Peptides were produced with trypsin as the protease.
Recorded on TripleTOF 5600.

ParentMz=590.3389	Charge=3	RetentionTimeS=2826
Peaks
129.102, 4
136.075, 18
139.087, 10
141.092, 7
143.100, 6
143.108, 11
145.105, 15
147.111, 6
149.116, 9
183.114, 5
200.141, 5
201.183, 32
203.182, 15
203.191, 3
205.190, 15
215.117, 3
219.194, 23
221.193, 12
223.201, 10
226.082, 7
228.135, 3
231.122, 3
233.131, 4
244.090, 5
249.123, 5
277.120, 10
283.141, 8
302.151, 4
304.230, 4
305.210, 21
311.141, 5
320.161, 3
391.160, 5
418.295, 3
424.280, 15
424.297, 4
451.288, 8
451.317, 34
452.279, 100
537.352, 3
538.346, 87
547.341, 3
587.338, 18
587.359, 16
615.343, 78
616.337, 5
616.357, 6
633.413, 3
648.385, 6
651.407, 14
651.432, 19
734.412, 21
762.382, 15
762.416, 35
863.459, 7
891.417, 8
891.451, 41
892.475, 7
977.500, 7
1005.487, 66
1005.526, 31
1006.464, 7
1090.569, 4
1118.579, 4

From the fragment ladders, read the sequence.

Since the precursor at m/z 590.3389 has charge 3+, its neutral mass is 1767.995 Da.

Series: y; read from: C-terminus; start: water plus a proton (19.018):
y1 451.317: +432.299 = K(+304.21)
y2 538.346: +87.029 = S
y3 651.432: +113.086 = L/I
Final y -> MH+: 1117.57 = an unassigned stretch

b-ion series, N-terminus onward, starting at 1.007 (a proton):
b1 452.279: +451.272 = F with the terminal +304.21
b2 615.343: +163.064 = Y
b3 762.416: +147.073 = F
b4 891.451: +129.035 = E
b5 1005.487: +114.036 = N
b6 1118.579: +113.092 = L/I
The last b ion falls 632.41 short of MH+ minus water, which corresponds to an unassigned stretch

Assigned peptide [iTRAQ8plex]-FYFENLLSK[iTRAQ8plex], theoretical mass 1768.002 Da. The steps do not tell L from I, so the letters chosen there are not shown by the ladders.

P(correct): 0.99
Annotation:
b(1) 452.279
y(2) 538.346
b(2) 615.343
b(5) 1005.487
b(4) 891.451
b(3) 762.416
y(1) 451.317
intact tag 305.210
a(3) 734.412
y(3) 651.432
immonium Y 136.075
a(1) 424.280
internal-FE 277.120
a(4) 863.459
internal-EN-H2O 226.082
a(5) 977.500
internal-FE-CO 249.123
internal-FEN 391.160
internal-EN 244.090
b(6) 1118.579
internal-NL 228.135